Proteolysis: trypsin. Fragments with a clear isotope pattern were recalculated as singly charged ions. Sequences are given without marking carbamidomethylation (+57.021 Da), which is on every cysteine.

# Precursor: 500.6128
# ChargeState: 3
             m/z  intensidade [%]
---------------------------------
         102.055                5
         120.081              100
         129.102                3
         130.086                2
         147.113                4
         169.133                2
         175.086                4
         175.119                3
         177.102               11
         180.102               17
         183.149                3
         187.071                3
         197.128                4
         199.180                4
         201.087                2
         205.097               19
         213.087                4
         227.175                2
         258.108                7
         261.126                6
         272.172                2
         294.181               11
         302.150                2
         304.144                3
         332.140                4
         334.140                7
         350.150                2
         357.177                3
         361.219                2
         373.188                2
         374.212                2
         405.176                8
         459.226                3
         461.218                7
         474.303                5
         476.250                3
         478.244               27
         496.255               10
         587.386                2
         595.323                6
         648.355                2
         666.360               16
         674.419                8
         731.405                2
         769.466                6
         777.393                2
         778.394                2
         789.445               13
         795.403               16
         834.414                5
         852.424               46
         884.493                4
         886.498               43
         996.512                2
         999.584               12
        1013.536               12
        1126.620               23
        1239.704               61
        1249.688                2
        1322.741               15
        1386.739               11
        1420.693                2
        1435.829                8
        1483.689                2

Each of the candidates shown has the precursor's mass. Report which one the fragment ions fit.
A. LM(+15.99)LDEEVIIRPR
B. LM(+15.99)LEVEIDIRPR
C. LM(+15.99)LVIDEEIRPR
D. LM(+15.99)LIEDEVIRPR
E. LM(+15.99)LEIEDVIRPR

D
Number of matched b and y ions: 7 for A, 8 for B, 7 for C, 10 for D and 8 for E.

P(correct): 0.99
Fragment assignments: [(102.055, "imm. E"), (175.119, "y1"), (197.128, "b2-CH4SO"), (261.126, "b2"), (272.172, "y2"), (374.212, "b3"), (769.466, "y6"), (884.493, "y7"), (996.512, "y8-NH3"), (1013.536, "y8"), (1126.620, "y9"), (1239.704, "y10"), (1322.741, "y11-CH4SO"), (1386.739, "y11")]